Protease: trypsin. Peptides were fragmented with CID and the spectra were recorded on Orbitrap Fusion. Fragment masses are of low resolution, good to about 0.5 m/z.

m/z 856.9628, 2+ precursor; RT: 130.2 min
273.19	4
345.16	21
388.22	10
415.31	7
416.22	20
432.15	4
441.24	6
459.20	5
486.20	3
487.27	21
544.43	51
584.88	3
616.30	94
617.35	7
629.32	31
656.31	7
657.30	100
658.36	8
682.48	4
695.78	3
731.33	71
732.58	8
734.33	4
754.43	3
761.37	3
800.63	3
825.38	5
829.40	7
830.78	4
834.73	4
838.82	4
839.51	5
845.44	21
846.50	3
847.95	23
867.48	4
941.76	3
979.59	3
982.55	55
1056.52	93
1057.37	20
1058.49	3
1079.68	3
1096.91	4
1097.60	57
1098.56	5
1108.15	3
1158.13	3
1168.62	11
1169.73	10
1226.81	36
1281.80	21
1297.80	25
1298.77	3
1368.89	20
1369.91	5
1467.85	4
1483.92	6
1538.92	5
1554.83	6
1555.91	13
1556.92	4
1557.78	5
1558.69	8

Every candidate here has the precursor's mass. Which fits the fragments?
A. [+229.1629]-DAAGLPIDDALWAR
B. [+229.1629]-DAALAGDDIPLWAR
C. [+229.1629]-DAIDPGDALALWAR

Option A: [+229.1629]-DAAGLPIDDALWAR.

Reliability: almost certain
Explained peaks:
* 345.16 = b1
* 388.22 = a2
* 416.22 = b2
* 432.15 = y3
* 459.20 = a3
* 487.27 = b3
* 544.43 = b4
* 616.30 = y5
* 617.35 = y5 isotope
* 629.32 = a5
* 657.30 = b5
* 658.36 = b5 isotope
* 731.33 = y6
* 754.43 = b6
* 829.40 = y7-NH3
* 839.51 = a7
* 847.95 = precursor-H2O 2+
* 867.48 = b7
* 982.55 = b8
* 1056.52 = y9
* 1057.37 = y9 isotope
* 1079.68 = b9-H2O
* 1097.60 = b9
* 1098.56 = b9 isotope
* 1168.62 = b10
* 1226.81 = y11
* 1281.80 = b11
* 1297.80 = y12
* 1298.77 = y12 isotope
* 1368.89 = y13
* 1369.91 = y13 isotope
* 1467.85 = b12
* 1538.92 = b13